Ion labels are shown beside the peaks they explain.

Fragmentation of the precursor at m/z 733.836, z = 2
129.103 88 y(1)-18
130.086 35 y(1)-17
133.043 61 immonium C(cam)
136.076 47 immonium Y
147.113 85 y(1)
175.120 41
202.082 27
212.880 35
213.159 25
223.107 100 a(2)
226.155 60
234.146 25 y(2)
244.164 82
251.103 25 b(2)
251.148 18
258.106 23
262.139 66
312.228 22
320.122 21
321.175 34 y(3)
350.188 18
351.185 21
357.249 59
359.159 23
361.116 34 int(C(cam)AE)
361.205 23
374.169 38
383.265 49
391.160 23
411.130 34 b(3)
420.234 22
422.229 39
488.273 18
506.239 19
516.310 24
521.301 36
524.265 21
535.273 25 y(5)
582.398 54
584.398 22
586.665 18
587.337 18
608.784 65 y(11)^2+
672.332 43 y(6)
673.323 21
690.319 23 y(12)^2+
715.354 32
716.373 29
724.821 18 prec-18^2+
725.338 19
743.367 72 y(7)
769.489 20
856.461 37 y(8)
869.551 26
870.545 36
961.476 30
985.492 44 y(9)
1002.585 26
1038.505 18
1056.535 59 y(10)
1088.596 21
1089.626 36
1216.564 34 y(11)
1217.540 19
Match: SYC(cam)AEIAHN(deam)VSSK 95%
Calculated mass: 1465.6507 Da
Matched intensity: 43%
From protein: Large ribosomal subunit protein eL32 (RPL32, P62910)
Residues: 94-106
Taxon: Homo sapiens
Stretches of unproven order: N9-V10

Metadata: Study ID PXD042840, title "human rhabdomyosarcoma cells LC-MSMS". In terms of species, the sample is from Homo sapiens. Recorded for this sample: strain: RD cell line; EV-A71 strain H; material: cells; medium: DMEM with 2% FBS; treatment: EV-A71 infection + Pien Tze Huang; dose: 20 µg/mL Pien Tze Huang; MOI 0.01; time: 24 h. The digest was prepared with trypsin. Fragmentation: HCD; instrument: Q Exactive HF.